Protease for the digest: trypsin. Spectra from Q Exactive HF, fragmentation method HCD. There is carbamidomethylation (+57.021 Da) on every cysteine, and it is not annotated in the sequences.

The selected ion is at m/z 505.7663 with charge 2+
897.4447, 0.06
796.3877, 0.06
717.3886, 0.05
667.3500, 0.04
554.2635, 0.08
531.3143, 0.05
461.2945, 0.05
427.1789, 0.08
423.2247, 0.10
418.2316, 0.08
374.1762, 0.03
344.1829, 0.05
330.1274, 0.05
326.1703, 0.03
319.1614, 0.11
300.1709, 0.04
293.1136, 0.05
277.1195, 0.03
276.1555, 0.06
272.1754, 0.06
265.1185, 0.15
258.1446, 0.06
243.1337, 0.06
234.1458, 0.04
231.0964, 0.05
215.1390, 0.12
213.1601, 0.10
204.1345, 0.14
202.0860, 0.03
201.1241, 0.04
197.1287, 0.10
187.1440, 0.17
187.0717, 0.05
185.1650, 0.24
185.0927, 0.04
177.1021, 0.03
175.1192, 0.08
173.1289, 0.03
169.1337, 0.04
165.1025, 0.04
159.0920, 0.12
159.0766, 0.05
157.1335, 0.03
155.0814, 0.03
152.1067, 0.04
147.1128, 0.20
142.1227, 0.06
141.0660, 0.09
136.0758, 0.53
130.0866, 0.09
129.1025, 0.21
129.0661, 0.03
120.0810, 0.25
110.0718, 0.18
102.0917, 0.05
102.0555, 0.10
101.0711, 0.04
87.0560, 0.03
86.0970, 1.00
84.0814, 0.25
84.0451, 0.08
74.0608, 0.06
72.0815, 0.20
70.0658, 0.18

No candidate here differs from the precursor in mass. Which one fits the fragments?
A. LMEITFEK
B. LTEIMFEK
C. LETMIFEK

B

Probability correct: 0.99
Labelled peaks:
mz,ion
74.0608,imm(T)
84.0451,imm(E-H2O)
84.0814,imm(K-NH3)
86.0970,imm(L/I)
102.0555,imm(E)
120.0810,imm(F)
129.1025,y1-H2O
130.0866,y1-NH3
147.1128,y1
187.1440,a2
197.1287,b2-H2O
215.1390,b2
258.1446,y2-H2O
276.1555,y2
326.1703,b3-H2O
344.1829,b3
374.1762,int. EIM
423.2247,y3
554.2635,y4
667.3500,y5
796.3877,y6
897.4447,y7